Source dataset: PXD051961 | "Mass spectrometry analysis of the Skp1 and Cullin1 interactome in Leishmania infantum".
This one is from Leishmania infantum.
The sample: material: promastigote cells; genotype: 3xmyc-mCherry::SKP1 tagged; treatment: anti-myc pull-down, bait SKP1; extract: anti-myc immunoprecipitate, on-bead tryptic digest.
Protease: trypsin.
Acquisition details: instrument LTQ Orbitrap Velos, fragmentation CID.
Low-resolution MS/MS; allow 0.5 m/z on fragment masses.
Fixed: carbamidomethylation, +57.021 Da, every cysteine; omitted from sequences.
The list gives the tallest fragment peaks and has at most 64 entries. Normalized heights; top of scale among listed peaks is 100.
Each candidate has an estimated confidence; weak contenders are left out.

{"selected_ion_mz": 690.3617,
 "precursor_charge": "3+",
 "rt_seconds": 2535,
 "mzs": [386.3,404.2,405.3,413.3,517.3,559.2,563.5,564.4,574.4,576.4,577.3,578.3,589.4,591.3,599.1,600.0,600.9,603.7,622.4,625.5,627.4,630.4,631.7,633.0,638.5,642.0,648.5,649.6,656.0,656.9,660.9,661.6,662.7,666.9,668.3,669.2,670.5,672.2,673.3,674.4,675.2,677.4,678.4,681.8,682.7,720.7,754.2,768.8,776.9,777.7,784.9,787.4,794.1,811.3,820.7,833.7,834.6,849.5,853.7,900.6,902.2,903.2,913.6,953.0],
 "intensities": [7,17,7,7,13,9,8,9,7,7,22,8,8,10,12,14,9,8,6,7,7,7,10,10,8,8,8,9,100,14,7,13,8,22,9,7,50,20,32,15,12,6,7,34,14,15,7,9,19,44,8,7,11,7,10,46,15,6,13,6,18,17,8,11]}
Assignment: AGDDLRQEELALQLIHTF (confidence 99%)
Intensity explained: 32% | Protein: 1-phosphatidylinositol 4-kinase (LINJ_34_3370, A4IAC5) | Organism: Leishmania infantum | Neutral mass: 2068.063 Da | Peptide ends: one end was not made by the enzyme | Residues the ladder does not order: G2-D3, D4-L10, T17-F18
Peak labels: y3+ at 404.2, y4+ at 517.3, b10++ at 564.4, b11++ at 600.0, y5+ at 630.4, b12++ at 656.0, y17+++ at 666.9, b13++ at 720.7, b14++ at 776.9, b15++ at 833.7, b16++ at 902.2, y15++ at 913.6